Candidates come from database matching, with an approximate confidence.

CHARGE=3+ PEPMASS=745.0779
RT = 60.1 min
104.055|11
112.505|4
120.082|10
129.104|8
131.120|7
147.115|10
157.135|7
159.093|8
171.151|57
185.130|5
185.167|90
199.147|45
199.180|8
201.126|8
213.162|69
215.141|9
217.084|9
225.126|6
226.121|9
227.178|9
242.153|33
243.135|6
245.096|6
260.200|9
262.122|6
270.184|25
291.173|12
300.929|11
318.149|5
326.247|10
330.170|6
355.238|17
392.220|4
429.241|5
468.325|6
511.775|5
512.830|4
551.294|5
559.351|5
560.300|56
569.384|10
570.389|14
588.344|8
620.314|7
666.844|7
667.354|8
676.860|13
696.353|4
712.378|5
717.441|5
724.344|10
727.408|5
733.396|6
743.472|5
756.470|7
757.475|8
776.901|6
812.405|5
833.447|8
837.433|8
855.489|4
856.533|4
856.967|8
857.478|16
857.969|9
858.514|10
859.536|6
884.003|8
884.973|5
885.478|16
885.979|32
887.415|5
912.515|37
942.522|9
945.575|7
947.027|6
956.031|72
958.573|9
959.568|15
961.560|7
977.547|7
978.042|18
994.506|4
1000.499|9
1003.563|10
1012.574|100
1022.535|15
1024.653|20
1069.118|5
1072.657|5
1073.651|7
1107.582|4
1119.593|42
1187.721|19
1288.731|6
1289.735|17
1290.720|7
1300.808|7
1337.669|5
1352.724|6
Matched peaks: y1+ +K (147.115); y7+ (812.405); y9+ +PI (1022.535); y9++ (511.775); y10+ +P (1119.593); y10++ (560.300); y12+ +SM (1337.669); b2+ +LQ (242.153); b3+ +L (355.238); b4+ +L (468.325); y1-H2O+ (129.104); y10-H2O++ (551.294); b2-NH3+ (225.126); b12-H2O+ (1290.720); immonium M (104.055)
Proposed sequence: LQLLLTDVSMPPIVENDAHK (prob. 90%)
PTMs: none; Formula: C99H165N25O31S; Precursor mass error: +13.2 ppm; Observed mass: 2232.212 Da; Order not shown by the fragments: L1-Q2, L5-V8, S9-M10, P12-I13, V14-H19

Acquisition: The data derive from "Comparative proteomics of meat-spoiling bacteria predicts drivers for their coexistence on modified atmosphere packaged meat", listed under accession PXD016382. Sample details: material: bacterial cells; medium: meat simulation medium; time: exponential growth phase. Proteins were proteolysed with trypsin. Measured on Q Exactive HF-X (HCD).